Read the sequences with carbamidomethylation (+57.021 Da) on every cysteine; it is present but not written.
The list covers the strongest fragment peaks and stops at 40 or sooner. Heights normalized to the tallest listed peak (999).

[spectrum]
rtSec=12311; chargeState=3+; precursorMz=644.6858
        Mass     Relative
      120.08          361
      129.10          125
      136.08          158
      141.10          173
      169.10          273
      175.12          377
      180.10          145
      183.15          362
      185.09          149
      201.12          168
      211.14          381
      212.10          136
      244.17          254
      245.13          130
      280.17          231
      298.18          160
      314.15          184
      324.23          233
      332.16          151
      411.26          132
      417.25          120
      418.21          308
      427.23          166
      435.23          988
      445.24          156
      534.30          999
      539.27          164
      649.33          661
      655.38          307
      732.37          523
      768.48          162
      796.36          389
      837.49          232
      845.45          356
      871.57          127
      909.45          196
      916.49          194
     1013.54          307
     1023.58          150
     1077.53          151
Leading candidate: FPSLPILSPALM[Oxidation]DVPYR
Match probability: 0.99
Modified residues: oxidation on M12
Formula: C91H142N20O24S
Precursor error: +6.7 ppm
From protein: Glycogen debranching enzyme (AGL, P35573)
Location: 1053-1069
Precursor neutral mass: 1931.036 Da
Peak identities: imm. F 120.08 | imm. Y 136.08 | internal PA-CO 141.10 | internal PA 169.10 | y1 175.12 | internal LP-CO 183.15 | internal PS 185.09 | internal SL 201.12 | internal LP 211.14 | b2 245.13 | internal PSL-H2O 280.17 | internal PSL 298.18 | b3-H2O 314.15 | internal LPI 324.23 | b3 332.16 | internal SLPI 411.26 | a4 417.25 | y3-NH3 418.21 | b4-H2O 427.23 | y3 435.23 | b4 445.24 | y4 534.30 | y9 2+ 539.27 | y5 649.33 | b6 655.38 | y6-CH4SO 732.37 | y6 796.36 | b8-H2O 837.49 | y7-CH4SO 845.45 | y7 909.45 | y8-CH4SO 916.49 | y9-CH4SO 1013.54 | b10 1023.58 | y9 1077.53

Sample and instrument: The sample was obtained from Homo sapiens. Conditions of this sample: material: breast tumour tissue (FFPE) spiked with super-SILAC mix. Digestion: trypsin. MS/MS fragmentation: HCD.